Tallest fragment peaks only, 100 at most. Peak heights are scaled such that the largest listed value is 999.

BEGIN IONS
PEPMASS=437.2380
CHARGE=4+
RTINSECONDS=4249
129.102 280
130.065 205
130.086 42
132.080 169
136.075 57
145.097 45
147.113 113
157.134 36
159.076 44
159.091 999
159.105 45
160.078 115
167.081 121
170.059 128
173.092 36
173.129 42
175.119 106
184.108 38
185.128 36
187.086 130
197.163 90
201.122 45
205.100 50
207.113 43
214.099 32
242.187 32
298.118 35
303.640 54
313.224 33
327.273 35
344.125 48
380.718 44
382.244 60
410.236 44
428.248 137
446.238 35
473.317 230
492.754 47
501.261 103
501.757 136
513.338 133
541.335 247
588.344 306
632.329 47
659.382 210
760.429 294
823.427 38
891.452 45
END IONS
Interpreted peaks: y1 at 147.113, y4 at 473.317, y5 at 588.344, y6 at 659.382, y7 at 760.429, y7^2 at 380.718, y8^2 at 446.238, b2 at 242.187, b3 at 313.224, b4 at 428.248, b5 at 541.335, y1-H2O at 129.102, y1-NH3 at 130.086, y9-H2O^2 at 501.261, y9-NH3^2 at 501.757, b4-H2O at 410.236, a5 at 513.338, int. TA-CO at 145.097, int. IA-CO at 157.134, int. TA at 173.092, int. IA at 185.128, immonium W at 159.091
Possible identities: {"KIADIWQMTADAVRK": 0.99}
Modifications: none
Chemical formula: C77H128N22O22S
Calculated monoisotopic mass: 1744.9294 Da
Intensity explained: 66%
Protein match: Carbamoyl phosphate synthase large chain (carB, Q8DUP3)
Taxon: Streptococcus mutans
Neutral mass: 1744.923 Da

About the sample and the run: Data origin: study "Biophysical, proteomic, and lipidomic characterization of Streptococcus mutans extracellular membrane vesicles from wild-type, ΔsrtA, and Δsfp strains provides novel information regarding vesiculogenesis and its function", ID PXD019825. Taxonomy: Streptococcus mutans serotype C. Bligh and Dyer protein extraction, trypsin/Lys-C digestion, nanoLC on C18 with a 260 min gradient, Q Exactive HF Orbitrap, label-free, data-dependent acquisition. Proteins were digested with trypsin. The spectra were recorded on Q Exactive HF.